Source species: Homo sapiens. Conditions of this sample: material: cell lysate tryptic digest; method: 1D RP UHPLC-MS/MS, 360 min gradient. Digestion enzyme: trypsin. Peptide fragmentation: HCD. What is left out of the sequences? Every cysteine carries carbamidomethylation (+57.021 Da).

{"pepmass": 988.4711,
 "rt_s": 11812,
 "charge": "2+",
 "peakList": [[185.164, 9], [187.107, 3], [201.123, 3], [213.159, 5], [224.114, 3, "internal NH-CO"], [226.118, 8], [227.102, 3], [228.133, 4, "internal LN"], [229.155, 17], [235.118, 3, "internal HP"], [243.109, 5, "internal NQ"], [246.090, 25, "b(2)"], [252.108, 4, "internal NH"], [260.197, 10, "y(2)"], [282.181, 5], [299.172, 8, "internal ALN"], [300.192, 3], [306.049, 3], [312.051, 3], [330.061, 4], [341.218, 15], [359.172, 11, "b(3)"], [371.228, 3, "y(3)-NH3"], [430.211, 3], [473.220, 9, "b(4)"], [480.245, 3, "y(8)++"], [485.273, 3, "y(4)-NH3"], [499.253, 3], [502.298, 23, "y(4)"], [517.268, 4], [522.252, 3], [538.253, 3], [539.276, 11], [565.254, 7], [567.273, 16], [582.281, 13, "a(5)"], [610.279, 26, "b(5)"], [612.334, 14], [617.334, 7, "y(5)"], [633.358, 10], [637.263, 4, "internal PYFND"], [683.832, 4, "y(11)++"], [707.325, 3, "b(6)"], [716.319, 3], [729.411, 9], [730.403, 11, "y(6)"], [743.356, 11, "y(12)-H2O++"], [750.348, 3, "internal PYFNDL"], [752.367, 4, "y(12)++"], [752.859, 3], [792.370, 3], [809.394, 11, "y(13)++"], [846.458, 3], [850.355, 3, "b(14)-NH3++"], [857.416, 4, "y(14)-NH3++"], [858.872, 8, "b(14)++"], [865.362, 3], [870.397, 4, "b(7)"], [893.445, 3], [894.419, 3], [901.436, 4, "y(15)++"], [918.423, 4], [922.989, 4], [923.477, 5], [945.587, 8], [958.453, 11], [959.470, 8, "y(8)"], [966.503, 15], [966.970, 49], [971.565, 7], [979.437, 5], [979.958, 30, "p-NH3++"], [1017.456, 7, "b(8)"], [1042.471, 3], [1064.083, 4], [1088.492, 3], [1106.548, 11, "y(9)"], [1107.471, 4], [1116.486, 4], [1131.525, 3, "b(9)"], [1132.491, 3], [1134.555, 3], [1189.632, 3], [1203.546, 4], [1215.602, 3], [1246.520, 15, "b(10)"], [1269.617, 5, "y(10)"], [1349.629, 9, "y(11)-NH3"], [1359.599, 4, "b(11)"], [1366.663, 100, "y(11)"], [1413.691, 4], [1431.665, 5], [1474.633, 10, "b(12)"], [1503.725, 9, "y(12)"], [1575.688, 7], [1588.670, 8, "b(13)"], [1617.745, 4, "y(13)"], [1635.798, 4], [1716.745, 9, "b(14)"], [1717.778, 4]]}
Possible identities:
- (carb)-MALNHPYFNDLDNQIK, 99%
PTMs: carbamylation on the N-terminus
Chemical formula: C87H130N24O27S
Calculated monoisotopic mass: 1974.9258 Da
Error: +0.9 ppm
Matched intensity: 57%
Source protein: Cyclin-dependent kinase 1 (CDK1, P06493)
Protein positions: 280-295
Protein's organism: Homo sapiens
Precursor neutral mass: 1974.928 Da